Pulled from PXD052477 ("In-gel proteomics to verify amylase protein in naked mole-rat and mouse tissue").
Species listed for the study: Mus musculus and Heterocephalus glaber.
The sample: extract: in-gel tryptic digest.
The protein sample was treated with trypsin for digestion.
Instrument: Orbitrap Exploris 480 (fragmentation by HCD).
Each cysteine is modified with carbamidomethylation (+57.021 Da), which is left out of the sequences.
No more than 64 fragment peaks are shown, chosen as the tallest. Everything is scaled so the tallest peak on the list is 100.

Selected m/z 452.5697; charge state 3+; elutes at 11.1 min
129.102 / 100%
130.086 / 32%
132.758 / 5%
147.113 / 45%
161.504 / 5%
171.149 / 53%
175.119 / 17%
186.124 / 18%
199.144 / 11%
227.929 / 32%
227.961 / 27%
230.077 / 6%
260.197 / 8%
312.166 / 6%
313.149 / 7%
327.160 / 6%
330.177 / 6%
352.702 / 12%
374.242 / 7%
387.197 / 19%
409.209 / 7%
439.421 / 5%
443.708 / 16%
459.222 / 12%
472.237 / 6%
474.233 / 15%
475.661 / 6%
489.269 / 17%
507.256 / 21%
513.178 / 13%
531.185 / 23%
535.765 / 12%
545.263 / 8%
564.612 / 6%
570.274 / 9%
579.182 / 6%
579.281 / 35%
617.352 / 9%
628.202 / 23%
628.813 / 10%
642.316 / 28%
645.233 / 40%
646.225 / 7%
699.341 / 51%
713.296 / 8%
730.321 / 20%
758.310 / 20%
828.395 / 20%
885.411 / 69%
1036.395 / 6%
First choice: VVSGKGEGPASPDR (secure, 99%)
Modifications: none | Precursor mass error: +2.3 ppm | Intensity explained: 43% | Backbone bonds with an ion: 12 of 13 | Precursor neutral mass: 1354.687 Da
Peak assignments:
m/z 171.149: a2+
m/z 175.119: y1+
m/z 186.124: internal-GK
m/z 199.144: b2+
m/z 313.149: y6-NH3++
m/z 330.177: internal-SGKG
m/z 387.197: y3+
m/z 474.233: y4+
m/z 507.256: y10++
m/z 535.765: y11++
m/z 545.263: y5+
m/z 570.274: y12-H2O++
m/z 579.281: y12++
m/z 628.813: y13++
m/z 642.316: y6+
m/z 699.341: y7+
m/z 828.395: y8+
m/z 885.411: y9+